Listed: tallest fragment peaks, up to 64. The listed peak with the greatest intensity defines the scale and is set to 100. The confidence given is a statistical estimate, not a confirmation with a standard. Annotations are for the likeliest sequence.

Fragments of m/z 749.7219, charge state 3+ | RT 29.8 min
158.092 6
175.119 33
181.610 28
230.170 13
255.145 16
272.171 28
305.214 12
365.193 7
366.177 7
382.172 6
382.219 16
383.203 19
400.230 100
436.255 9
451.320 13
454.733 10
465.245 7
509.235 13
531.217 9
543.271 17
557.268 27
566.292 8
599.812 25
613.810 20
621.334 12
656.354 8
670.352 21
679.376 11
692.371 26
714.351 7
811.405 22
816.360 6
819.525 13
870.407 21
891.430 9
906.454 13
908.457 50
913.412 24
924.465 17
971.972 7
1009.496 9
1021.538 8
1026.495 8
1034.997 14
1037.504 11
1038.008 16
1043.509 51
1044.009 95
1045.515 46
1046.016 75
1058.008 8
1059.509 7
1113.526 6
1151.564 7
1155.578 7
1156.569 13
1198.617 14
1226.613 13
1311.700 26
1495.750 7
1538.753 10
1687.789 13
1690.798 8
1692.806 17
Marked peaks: none made
Candidate: not identified
Observed mass: 2246.144 Da

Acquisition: The sample was obtained from Homo sapiens. Recorded for this sample: material: Merkel cell carcinoma cells. The protease here was trypsin. Fragmentation was carried out by HCD, with Orbitrap Eclipse as the instrument.